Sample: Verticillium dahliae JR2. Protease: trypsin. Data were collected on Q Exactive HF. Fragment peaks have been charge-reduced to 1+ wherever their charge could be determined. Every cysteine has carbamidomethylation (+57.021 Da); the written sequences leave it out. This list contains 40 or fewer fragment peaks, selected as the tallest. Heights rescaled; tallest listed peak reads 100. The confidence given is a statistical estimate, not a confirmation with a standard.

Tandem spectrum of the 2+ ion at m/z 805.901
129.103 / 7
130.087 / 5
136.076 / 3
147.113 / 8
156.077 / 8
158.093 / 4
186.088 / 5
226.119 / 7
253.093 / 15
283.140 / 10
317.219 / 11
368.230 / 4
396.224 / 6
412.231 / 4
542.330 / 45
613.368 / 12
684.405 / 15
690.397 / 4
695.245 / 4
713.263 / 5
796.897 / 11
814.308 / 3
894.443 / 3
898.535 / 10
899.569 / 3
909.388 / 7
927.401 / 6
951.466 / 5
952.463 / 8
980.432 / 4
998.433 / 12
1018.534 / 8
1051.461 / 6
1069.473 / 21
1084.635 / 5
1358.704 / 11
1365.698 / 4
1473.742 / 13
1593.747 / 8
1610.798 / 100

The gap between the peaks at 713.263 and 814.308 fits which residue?
A gap of 101.045 fits threonine (T), residue mass 101.048.

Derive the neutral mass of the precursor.
1609.787 Da; that is (m/z − 1.00728) times 2.

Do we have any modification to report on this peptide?
Yes; deamidation on N2.

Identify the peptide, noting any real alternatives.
{"HN[Deamidated]GGCSVTIAAPQGLK": 0.99}

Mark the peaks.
{"147.11": "y1", "317.22": "y3", "542.33": "y5", "613.37": "y6", "684.41": "y7", "898.54": "y9", "1084.64": "y11", "1358.70": "y14", "1473.74": "y15", "253.09": "b2", "713.26": "b7", "814.31": "b8", "927.40": "b9", "998.43": "b10", "1069.47": "b11", "129.10": "y1-H2O", "130.09": "y1-NH3", "909.39": "b9-H2O", "980.43": "b10-H2O", "1051.46": "b11-H2O", "796.90": "precursor-H2O++", "1610.80": "precursor", "158.09": "QG-CO internal", "186.09": "QG internal", "226.12": "PQ internal", "283.14": "PQG internal", "396.22": "PQGL internal"}

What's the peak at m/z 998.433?
The peak at m/z 998.433 is the ion b10, which here means the first 10 residues (HNGGCSVTIA), charge 1+.

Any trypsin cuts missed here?
No.

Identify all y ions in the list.
y1, y3, y5, y6, y7, y9, y11, y14 and y15.

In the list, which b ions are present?
b2, b7, b8, b9, b10 and b11.